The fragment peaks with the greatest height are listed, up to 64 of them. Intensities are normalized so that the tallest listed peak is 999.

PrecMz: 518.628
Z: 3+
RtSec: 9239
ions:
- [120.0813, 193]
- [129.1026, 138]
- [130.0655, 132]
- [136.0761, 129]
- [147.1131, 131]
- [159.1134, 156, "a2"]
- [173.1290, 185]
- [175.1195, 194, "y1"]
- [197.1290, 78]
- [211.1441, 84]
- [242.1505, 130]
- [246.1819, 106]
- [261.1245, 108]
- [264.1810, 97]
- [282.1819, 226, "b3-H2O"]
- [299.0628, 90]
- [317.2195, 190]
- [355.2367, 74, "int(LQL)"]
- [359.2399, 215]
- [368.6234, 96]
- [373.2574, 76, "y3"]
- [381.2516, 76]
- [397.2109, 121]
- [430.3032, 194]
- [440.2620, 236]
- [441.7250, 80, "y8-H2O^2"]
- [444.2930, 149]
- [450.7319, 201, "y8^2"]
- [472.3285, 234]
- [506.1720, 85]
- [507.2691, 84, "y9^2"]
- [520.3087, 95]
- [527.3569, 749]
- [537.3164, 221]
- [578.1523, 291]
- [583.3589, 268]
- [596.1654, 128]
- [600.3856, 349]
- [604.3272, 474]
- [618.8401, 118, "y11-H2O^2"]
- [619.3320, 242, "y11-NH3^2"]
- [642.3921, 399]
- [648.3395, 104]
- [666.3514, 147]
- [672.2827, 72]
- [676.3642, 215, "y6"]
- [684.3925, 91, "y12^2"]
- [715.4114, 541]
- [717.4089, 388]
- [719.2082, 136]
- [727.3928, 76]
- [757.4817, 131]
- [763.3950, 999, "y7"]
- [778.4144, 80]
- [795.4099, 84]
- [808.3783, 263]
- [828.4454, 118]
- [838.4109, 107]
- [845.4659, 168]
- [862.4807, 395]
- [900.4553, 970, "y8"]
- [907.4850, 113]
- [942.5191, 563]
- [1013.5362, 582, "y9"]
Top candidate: SVLQLLHSTSDVVR
Reliability: firm
Formula: C67H116N20O22 | Explained intensity: 31% | Bond coverage: 7 of 13 | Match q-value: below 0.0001 | Protein's organism: Homo sapiens | Neutral mass: 1552.862 Da | Residues whose order the peaks leave open: S1-V2, L3-L5, T9-D11

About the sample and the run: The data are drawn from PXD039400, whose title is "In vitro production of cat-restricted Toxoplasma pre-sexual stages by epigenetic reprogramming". The study covers Homo sapiens and Toxoplasma gondii RH. The sample: strain: RH AP2XII-1 mAID / AP2XI-2 mAID; material: infected human foreskin fibroblast cells; genotype: AP2XII-1 and AP2XI-2 conditional double knockdown (auxin-inducible degron); treatment: indole-3-acetic acid (AP2 depletion); time: 48 h; medium: DMEM with 10% fetal bovine serum. Proteolytic enzyme: trypsin. The instrument in this experiment was Q Exactive HF.